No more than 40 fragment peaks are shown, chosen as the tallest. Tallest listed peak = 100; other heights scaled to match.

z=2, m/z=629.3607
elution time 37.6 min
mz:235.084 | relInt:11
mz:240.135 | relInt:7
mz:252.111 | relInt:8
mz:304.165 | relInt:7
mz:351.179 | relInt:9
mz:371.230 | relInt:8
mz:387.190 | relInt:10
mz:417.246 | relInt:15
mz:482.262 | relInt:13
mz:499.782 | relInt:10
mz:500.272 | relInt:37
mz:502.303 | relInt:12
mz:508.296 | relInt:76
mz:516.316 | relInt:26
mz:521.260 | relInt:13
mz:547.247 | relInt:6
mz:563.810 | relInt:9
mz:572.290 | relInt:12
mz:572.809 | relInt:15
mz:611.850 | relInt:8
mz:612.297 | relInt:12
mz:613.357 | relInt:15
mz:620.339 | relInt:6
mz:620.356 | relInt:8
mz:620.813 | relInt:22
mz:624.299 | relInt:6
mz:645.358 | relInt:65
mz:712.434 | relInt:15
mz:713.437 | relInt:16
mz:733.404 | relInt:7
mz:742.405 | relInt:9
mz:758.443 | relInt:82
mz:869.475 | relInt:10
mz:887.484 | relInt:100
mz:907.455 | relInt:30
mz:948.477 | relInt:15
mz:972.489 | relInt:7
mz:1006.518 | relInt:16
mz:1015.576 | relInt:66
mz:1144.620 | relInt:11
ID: LEKEIEVLER
Conf.: 0.99
Chemical formula: C55H96N14O19; Precursor mass error: +7.3 ppm; Intensity explained: 71%; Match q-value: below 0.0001; From protein: Paralemmin-1 (PALM, O75781); Taxon: Homo sapiens; Residues whose order the peaks leave open: E9-R10
Marked peaks: y2 (304.17), b3 (371.23), int EKE (387.19), y3 (417.25), b4-H2O (482.26), y8-NH3++ (499.78), b4 (500.27), y8++ (508.30), y4 (516.32), y9-H2O++ (563.81), y9++ (572.81), b5 (613.36), prec-H2O++ (620.36), y5 (645.36), b6 (742.41), y6 (758.44), y7-H2O (869.48), y7 (887.48), y8 (1015.58), y9 (1144.62)

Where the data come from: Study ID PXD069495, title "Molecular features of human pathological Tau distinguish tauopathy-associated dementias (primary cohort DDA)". The specimen is from Homo sapiens. Experimental condition: material: cerebral cortex; clinical group: Alzheimer disease; extract: sarkosyl-insoluble fraction. Cleavage enzyme: trypsin. Spectra from timsTOF Pro.